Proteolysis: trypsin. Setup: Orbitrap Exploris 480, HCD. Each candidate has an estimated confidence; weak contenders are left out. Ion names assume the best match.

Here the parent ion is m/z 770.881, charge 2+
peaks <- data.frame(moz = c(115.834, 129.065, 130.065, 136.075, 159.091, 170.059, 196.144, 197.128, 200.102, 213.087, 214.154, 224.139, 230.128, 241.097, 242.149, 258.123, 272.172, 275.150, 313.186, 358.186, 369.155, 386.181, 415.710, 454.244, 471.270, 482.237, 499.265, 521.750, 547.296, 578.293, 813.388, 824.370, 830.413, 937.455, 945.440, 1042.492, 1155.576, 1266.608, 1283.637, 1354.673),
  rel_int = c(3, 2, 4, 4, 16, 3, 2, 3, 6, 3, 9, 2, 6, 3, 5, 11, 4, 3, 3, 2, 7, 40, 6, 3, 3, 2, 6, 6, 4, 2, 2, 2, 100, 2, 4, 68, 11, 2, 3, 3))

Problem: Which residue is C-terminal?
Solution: Arginine (R)

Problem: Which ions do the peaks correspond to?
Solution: 159.09 Imm-W | 200.10 int AQ | 213.09 int PD | 214.15 int QL-CO | 230.13 a2 | 242.15 int QL | 258.12 b2 | 272.17 y2 | 313.19 int AQL | 358.19 a3 | 369.16 b3-NH3 | 386.18 b3 | 415.71 y7²⁺ | 471.27 a4 | 482.24 b4-NH3 | 499.27 b4 | 521.75 y9²⁺ | 547.30 y4 | 578.29 y10²⁺ | 813.39 y7-NH3 | 830.41 y7 | 945.44 y8 | 1042.49 y9 | 1155.58 y10 | 1266.61 y11-NH3 | 1283.64 y11 | 1354.67 y12

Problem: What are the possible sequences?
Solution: WAQLPDPGEQFPR, very high

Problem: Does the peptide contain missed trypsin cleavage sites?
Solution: Zero.

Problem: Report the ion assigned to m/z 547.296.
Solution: That peak, m/z 547.296, is y4: the last 4 residues (QFPR), charge 1+.